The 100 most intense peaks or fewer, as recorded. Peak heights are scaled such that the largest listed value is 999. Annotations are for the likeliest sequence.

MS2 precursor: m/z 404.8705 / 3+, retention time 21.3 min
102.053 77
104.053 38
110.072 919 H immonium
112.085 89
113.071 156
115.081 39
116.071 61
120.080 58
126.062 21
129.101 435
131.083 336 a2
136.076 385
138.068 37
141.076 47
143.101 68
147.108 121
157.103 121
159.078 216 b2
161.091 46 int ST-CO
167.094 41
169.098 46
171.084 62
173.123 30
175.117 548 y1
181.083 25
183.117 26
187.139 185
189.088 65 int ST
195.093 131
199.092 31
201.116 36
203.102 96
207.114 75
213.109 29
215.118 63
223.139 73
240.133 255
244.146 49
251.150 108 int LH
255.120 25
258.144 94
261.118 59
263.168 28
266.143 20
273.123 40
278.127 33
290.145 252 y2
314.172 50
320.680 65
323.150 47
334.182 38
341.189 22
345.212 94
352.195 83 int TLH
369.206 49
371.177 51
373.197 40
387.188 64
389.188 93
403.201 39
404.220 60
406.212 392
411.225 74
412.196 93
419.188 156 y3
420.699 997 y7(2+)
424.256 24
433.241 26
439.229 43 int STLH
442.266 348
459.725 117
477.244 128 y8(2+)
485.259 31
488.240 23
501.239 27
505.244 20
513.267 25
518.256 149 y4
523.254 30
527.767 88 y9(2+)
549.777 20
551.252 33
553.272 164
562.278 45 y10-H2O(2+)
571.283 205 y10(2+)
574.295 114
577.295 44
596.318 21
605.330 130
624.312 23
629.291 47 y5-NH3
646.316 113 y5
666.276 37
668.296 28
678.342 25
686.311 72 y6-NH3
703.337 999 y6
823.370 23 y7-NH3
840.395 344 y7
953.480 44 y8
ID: ASTLHGQVEDR, almost certain
Modified residues: none
Elemental formula: C49H81N17O19
Share of listed intensity explained: 51%
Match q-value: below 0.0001

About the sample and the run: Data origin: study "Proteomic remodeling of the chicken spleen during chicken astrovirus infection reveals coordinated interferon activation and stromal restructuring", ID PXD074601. This one is from Gallus gallus. The sample: strain: specific-pathogen-free White Leghorn; material: spleen; time: 4 days post-infection. Protein digestion was performed with trypsin. The measurements were made on Q Exactive.